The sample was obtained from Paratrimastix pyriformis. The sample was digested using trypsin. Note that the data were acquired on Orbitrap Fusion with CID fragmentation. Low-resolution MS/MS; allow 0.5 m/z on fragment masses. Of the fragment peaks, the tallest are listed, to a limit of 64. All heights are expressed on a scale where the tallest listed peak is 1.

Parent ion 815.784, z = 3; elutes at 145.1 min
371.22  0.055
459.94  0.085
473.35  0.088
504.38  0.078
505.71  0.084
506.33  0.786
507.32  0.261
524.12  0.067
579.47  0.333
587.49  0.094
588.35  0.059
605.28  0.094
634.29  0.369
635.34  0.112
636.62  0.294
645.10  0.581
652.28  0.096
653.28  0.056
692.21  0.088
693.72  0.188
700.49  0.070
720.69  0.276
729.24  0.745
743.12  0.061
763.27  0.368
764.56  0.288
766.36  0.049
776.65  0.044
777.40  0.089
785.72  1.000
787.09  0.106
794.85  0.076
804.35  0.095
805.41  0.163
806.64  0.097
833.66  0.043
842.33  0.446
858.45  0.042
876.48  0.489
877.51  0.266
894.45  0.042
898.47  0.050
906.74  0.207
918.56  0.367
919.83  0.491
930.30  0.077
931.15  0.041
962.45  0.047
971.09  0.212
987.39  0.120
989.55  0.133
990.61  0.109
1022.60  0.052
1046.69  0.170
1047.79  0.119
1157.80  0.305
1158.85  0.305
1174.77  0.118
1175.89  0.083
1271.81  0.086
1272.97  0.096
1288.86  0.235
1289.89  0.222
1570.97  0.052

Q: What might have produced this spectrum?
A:
  (+229.16)-EFVSLIQQNPAILEQPSFR, probability 99%

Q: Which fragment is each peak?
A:
| m/z | ion |
|---|---|
| 634.29 | y5 |
| 763.27 | y6 |
| 876.48 | y7 |
| 989.55 | y8 |
| 1157.80 | y10 |
| 579.47 | y10(2+) |
| 1271.81 | y11 |
| 636.62 | y11(2+) |
| 700.49 | y12(2+) |
| 764.56 | y13(2+) |
| 605.28 | b3 |
| 805.41 | b5 |
| 918.56 | b6 |
| 459.94 | b6(2+) |
| 1046.69 | b7 |
| 1174.77 | b8 |
| 1288.86 | b9 |
| 645.10 | b9(2+) |
| 693.72 | b10(2+) |
| 729.24 | b11(2+) |
| 785.72 | b12(2+) |
| 842.33 | b13(2+) |
| 906.74 | b14(2+) |
| 858.45 | y7-H2O |
| 587.49 | b3-H2O |
| 776.65 | b12-H2O(2+) |
| 506.33 | y4 or b2 |
| 692.21 | b4 or y12-NH3(2+) |
| 635.34 | y5 iso1 |
| 1047.79 | b7 iso1 |
| 1175.89 | b8 iso1 |
| 1289.89 | b9 iso1 |

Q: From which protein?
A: Mitochondrial import receptor subunit TOM34 (PAPYR_3291, A0ABQ8UN85), residues 19 to 37.

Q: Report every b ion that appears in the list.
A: b3, b5, b6, b7, b8, b9, b10, b11, b12, b13 and b14.

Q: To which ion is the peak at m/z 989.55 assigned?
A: m/z 989.55 = y8; the last 8 residues (ILEQPSFR), charge 1+.